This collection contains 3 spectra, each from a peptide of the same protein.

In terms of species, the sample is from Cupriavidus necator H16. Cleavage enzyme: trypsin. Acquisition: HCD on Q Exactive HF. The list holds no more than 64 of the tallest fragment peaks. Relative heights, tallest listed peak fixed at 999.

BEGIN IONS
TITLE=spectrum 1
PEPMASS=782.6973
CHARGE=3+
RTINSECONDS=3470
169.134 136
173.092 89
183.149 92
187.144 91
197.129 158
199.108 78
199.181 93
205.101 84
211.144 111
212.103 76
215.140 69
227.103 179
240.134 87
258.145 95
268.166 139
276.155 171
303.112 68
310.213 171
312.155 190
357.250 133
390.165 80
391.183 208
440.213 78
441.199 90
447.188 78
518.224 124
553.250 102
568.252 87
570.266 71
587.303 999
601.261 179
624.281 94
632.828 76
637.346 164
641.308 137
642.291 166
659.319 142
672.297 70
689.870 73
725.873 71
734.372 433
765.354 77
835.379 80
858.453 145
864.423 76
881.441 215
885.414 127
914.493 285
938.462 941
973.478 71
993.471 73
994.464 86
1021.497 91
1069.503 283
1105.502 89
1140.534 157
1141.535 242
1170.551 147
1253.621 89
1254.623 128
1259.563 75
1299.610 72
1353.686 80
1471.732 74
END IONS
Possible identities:
1. ATIGNMAPEYGATMGFFPVDEK (0.99)
Peak annotations:
  276.155 y(2)
  391.183 y(3)
  587.303 y(5)
  734.372 y(6)
  881.441 y(7)
  938.462 y(8)
  1069.503 y(9)
  1170.551 y(10)
  173.092 b(2)
  659.319 b(7)
  885.414 b(9)
  1105.502 b(11)
  258.145 y(2)-H2O
  864.423 y(7)-NH3
  835.379 y(15)-H2O++
  268.166 b(3)-H2O
  440.213 b(5)-NH3
  570.266 b(6)-H2O
  641.308 b(7)-H2O
  642.291 b(7)-NH3
  1259.563 b(13)-H2O
  169.134 PV-CO internal
  187.144 TI-CO internal
  197.129 PV internal
  199.108 PE-CO internal
  215.140 TI internal
  227.103 PE internal
  303.112 GNM internal
  312.155 PVD internal
  390.165 PEY internal
  441.199 PVDE internal
  447.188 PEYG internal
  518.224 PEYGA internal

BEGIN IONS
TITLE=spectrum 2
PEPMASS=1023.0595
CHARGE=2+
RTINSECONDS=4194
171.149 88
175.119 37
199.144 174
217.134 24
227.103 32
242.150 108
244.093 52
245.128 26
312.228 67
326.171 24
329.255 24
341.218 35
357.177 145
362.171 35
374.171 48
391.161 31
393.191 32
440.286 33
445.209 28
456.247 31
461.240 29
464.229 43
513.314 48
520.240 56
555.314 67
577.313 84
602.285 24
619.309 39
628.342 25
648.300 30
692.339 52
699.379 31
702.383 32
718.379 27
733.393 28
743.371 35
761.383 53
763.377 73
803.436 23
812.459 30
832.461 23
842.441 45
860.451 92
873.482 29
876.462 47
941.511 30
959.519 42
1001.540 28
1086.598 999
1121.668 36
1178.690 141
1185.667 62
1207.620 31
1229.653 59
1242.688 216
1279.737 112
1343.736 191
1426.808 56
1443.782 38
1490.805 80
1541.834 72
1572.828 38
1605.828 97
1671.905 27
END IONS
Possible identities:
1. VVLQDFTGVPLLADLAAM[Oxidation]R (0.99)
Peak annotations:
  175.119 y(1)
  393.191 y(3)
  464.229 y(4)
  577.313 y(5)
  692.339 y(6)
  763.377 y(7)
  876.462 y(8)
  1086.598 y(10)
  1185.667 y(11)
  1242.688 y(12)
  1343.736 y(13)
  1490.805 y(14)
  1605.828 y(15)
  199.144 b(2)
  312.228 b(3)
  440.286 b(4)
  555.314 b(5)
  702.383 b(6)
  803.436 b(7)
  860.451 b(8)
  959.519 b(9)
  513.314 y(5)-CH4SO
  628.342 y(6)-CH4SO
  699.379 y(7)-CH4SO
  812.459 y(8)-CH4SO
  1121.668 y(11)-CH4SO
  1178.690 y(12)-CH4SO
  1279.737 y(13)-CH4SO
  1426.808 y(14)-CH4SO
  1541.834 y(15)-CH4SO
  842.441 b(8)-H2O
  941.511 b(9)-H2O
  171.149 a(2)
  832.461 a(8)
  242.150 LQ internal
  244.093 QD internal
  341.218 VLQ internal
  357.177 LQD internal
  391.161 QDF internal
  456.247 VLQD internal

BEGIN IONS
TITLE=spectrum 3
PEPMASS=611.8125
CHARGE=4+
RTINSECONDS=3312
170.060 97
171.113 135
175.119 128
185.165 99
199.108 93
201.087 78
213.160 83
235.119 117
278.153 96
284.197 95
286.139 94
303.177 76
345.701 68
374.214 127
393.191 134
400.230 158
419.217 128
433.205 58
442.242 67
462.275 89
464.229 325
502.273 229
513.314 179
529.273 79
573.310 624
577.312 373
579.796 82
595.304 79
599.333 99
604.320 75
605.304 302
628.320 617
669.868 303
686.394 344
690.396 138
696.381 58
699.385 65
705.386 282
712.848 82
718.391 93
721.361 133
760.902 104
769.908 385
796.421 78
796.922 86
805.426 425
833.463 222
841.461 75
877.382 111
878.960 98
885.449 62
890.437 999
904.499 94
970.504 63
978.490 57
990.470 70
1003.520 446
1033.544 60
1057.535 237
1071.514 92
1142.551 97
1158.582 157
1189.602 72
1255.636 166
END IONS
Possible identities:
1. GRDIYLGDIWPTSEEIHALMK (0.99)
Peak annotations:
  278.153 y(2)
  462.275 y(4)
  599.333 y(5)
  841.461 y(7)
  970.504 y(8)
  1057.535 y(9)
  529.273 y(9)++
  1158.582 y(10)
  579.796 y(10)++
  1255.636 y(11)
  628.320 y(11)++
  419.217 y(11)+++
  721.361 y(12)++
  442.242 b(4)
  605.304 b(5)
  718.391 b(6)
  890.437 b(8)
  1003.520 b(9)
  1189.602 b(10)
  595.304 b(10)++
  374.214 y(3)-NH3
  712.848 y(12)-NH3++
  171.113 LG internal
  199.108 PT internal
  286.139 LGD internal
Probably co-isolated: LVAIC[Carbamidomethyl]AAADADALLAAM[Oxidation]R (3+), giving y(1) 175.119, b(2) 213.160, b(3) 284.197, y(3) 393.191, y(4) 464.229, y(5) 577.312, y(6) 690.396, b(7) 699.385, b(9) 885.449, b(11) 1071.514, b(12) 1142.551

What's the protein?
Aconitate hydratase (acnA, Q0K8F1).

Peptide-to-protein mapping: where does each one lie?
VVLQDFTGVPLLADLAAMR (87-105), ATIGNMAPEYGATMGFFPVDEK (298-319), GRDIYLGDIWPTSEEIHALMK (580-600).

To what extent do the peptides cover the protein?
62 of 901 amino acid residues (7%).